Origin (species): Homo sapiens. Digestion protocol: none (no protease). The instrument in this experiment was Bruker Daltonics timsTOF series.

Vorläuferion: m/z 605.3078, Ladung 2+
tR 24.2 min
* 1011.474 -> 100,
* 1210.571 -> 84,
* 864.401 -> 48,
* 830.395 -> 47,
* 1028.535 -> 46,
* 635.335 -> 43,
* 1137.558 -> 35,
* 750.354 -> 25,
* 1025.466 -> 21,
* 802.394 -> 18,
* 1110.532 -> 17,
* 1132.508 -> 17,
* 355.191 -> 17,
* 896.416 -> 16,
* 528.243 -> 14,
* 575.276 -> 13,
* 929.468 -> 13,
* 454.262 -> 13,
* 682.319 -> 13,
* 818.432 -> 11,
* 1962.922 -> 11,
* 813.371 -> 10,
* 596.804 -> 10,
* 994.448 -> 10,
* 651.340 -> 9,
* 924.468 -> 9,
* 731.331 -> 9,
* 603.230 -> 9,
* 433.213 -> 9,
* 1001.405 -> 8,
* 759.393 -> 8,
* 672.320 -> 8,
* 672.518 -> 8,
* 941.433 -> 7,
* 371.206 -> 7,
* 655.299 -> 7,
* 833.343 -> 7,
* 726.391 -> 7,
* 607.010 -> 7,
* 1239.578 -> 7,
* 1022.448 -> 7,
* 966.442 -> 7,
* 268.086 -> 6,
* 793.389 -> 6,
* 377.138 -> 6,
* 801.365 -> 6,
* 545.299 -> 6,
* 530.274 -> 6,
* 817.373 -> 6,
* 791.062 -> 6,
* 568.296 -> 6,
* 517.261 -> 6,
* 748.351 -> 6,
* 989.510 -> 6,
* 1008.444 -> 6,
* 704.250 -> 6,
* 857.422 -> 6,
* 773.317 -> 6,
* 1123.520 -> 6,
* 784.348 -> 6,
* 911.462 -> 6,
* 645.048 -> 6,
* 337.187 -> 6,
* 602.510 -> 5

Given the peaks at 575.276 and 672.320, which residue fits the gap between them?
Observed 97.044, residue mass 97.053, matched to proline (P).

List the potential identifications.
VVFNDPEKVY, 99%

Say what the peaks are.
y(8)+ at 1011.474, y(7)+ at 864.401, b(9)+ at 1028.535, y(5)+ at 635.335, y(6)+ at 750.354, y(9)+ at 1110.532, PEK internal at 355.191, b(5)+ at 575.276, b(8)+ at 929.468, PEKV internal at 454.262, parent-NH3++ at 596.804, y(8)-NH3+ at 994.448, b(6)+ at 672.320, b(6)-NH3+ at 655.299, FND internal at 377.138, b(7)+ at 801.365, b(7)-NH3+ at 784.348, b(8)-H2O+ at 911.462, PEK-H2O internal at 337.187

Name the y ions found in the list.
y5, y6, y7, y8 and y9.

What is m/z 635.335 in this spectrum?
Assignment for m/z 635.335: y(5)+, i.e. the last 5 residues (PEKVY), charge 1+.

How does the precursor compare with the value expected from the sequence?
Expected m/z 605.3111; deviation -5.5 ppm.

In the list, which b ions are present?
b5, b6, b7, b8 and b9.